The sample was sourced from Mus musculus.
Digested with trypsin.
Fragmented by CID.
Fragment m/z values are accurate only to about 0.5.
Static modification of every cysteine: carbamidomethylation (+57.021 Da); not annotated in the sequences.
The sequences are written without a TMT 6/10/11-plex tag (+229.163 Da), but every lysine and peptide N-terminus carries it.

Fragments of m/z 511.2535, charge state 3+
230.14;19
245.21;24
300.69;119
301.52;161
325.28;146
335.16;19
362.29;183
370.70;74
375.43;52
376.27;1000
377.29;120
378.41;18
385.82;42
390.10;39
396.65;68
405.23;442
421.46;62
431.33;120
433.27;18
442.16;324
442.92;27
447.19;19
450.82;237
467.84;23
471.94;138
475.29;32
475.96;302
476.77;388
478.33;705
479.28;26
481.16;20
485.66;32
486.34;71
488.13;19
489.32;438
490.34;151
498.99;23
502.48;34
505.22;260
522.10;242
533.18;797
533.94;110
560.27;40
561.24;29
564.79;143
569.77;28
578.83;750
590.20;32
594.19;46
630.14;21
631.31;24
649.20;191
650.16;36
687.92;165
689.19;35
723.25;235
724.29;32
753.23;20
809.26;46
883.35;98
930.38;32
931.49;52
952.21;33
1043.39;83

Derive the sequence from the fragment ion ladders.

Taking the precursor at m/z 511.2535 with its charge of 3+, we get a neutral mass of 1530.739 Da.

The y series goes from the C-terminus, and its starting value is water plus a proton (19.018):
y1 376.27: +357.25 = K(+229.16)
y2 489.32: +113.05 = L/I
y3 649.20: +159.88 = C(+57.02)
y4 809.26: +160.06 = C(+57.02)
Whole peptide (MH+) minus the last y ion: 722.49 = a gap, not read here

b series, N-terminal residue first, counted from a proton (1.007):
b2 447.19: +446.18 = tentatively C(+57.02) + G, after taking off the terminal +229.16, order unknown
b3 594.19: +147.00 = F
b4 723.25: +129.06 = E
b5 883.35: +160.10 = C(+57.02)
b6 1043.39: +160.04 = C(+57.02)
Subtracting water and the last b ion from MH+: 470.35 = tentatively K(+229.16) + L/I, order unknown

That gives (446.18 Da)FECCLK; these steps do not settle the rest. I and L are not distinguished.

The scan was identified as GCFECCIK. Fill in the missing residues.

[TMT6plex]-GC[Carbamidomethyl] accounts for the 446.18 gap (calc. 446.215).
The peptide's calculated mass is 1530.740 Da.

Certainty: near certain
Peak assignments: {"y1": 376.27, "b7^2": 578.83, "y4^2": 405.23, "y2": 489.32, "b5^2": 442.16, "precursor-H2O^3": 505.22, "b6^2": 522.10, "b4": 723.25, "y3": 649.20, "b4^2": 362.29, "y2+i": 490.34, "y3^2": 325.28, "y1+i": 377.29, "b5": 883.35, "b6": 1043.39, "b3": 594.19, "y4": 809.26, "y3+i": 650.16, "b4+i": 724.29, "b7-H2O^2": 569.77, "y3-H2O": 631.31, "y2^2": 245.21, "b2": 447.19}